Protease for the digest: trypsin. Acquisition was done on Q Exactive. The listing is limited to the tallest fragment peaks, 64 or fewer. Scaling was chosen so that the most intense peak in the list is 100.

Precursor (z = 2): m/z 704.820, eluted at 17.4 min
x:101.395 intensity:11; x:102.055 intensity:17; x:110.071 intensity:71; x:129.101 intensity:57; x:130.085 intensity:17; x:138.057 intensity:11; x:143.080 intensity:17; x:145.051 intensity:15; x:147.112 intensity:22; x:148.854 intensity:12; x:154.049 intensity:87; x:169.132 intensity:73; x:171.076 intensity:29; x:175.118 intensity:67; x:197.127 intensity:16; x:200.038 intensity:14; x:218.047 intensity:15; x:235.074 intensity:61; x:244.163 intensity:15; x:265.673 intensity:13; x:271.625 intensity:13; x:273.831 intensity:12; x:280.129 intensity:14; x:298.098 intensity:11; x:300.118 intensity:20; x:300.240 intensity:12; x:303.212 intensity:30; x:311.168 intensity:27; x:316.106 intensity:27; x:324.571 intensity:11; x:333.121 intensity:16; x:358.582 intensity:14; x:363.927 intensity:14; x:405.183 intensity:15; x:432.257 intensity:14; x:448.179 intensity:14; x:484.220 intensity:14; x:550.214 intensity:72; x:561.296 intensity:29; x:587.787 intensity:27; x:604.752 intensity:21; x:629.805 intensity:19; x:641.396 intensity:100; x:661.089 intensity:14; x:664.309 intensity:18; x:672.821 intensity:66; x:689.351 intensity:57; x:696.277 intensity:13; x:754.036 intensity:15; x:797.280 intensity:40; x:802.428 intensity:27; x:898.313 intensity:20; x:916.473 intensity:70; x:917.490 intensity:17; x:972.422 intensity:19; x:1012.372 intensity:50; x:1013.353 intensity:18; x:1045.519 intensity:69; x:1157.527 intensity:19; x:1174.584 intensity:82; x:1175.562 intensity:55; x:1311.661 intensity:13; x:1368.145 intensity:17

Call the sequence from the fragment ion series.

The precursor at m/z 704.820 with charge 2+ has a neutral mass of 1407.625 Da.

y series, read from the C-terminus, starting from water plus a proton (19.018):
y1 175.118: +156.100 = R
y2 303.212: +128.094 = K
y3 432.257: +129.045 = E
y4 561.296: +129.039 = E
y5 689.351: +128.055 = Q
y6 802.428: +113.077 = L/I
y7 916.473: +114.045 = N
y8 1045.519: +129.046 = E
End of the y ladder to MH+: 363.11 = a gap (residues unknown)

Partial sequence: <gap 363.11>ENLQEEKR. L = Leu or Ile.

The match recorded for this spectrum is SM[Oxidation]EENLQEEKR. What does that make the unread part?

363.11: SM[Oxidation]E, 363.110 by calculation
Whole peptide: calculated 1407.630 Da, measured 1407.625.

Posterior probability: 99%
Annotated peaks: y1 at 175.118; y2 at 303.212; y3 at 432.257; y4 at 561.296; y5 at 689.351; y6 at 802.428; y7 at 916.473; y8 at 1045.519; y9 at 1174.584; y9++ at 587.787; b2 at 235.074; y9-NH3 at 1157.527; b2-CH4SO at 171.076; b3-CH4SO at 300.118; precursor-CH4SO++ at 672.821; imm. E at 102.055